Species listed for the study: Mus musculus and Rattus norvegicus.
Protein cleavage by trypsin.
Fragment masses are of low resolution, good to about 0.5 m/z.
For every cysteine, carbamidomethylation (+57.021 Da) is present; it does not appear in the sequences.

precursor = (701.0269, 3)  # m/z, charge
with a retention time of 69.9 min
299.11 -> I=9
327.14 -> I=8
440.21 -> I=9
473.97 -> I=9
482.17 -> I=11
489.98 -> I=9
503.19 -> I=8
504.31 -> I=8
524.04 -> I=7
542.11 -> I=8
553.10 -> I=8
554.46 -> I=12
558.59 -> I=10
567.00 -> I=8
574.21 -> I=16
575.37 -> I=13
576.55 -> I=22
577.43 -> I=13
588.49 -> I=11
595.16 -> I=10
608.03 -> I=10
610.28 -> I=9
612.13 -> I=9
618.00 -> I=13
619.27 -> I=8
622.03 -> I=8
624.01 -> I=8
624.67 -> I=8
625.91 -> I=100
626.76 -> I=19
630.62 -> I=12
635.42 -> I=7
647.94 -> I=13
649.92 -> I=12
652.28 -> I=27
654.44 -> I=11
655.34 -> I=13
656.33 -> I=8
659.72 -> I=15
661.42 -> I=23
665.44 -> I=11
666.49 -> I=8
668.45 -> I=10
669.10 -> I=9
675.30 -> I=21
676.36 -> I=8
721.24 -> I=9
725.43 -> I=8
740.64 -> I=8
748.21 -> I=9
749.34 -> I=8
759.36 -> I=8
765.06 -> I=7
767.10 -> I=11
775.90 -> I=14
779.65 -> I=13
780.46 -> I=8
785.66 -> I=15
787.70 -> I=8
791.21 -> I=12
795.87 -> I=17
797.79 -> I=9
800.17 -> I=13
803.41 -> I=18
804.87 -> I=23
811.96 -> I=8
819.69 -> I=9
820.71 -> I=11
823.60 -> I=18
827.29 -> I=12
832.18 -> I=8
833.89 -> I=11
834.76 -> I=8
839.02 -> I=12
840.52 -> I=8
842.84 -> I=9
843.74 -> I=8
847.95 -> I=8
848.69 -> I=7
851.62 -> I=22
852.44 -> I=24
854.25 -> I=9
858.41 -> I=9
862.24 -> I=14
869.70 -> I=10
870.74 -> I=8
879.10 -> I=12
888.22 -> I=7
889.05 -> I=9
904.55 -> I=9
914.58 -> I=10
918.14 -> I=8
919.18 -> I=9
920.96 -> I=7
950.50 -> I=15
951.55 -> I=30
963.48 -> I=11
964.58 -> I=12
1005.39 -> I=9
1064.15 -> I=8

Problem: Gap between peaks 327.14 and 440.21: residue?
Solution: The residue mass of leucine or isoleucine (L/I) is 113.08, which matches the gap of 113.07.

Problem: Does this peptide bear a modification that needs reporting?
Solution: No modifications to list.

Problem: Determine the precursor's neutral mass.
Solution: Taking the proton mass 1.00728 off the m/z and then multiplying by 3 gives 2100.059 Da.

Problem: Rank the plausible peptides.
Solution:
#1 YYLIQGLVSTCQTALQDK (prob. 0.99)

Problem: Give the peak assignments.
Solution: 299.11 -> a2; 327.14 -> b2; 440.21 -> b3; 503.19 -> y4; 574.21 -> y5; 625.91 -> y11²⁺; 649.92 -> b11²⁺; 675.30 -> y6; 676.36 -> y6+i; 803.41 -> y7; 888.22 -> y16²⁺; 950.50 -> b8; 963.48 -> y8

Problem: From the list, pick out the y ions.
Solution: y4, y5, y6, y7, y8, y11 and y16.

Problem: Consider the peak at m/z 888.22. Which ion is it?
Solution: At m/z 888.22: y16²⁺, corresponding to the last 16 residues (LIQGLVSTCQTALQDK), charge 2+.

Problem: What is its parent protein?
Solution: BTB/POZ domain-containing adapter for CUL3-mediated RhoA degradation protein 2 (Tnfaip1, O70479, Mus musculus), residues 110 to 127.

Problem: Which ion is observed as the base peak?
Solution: Peak m/z 625.91 -> y11²⁺: the last 11 residues (VSTCQTALQDK), charge 2+.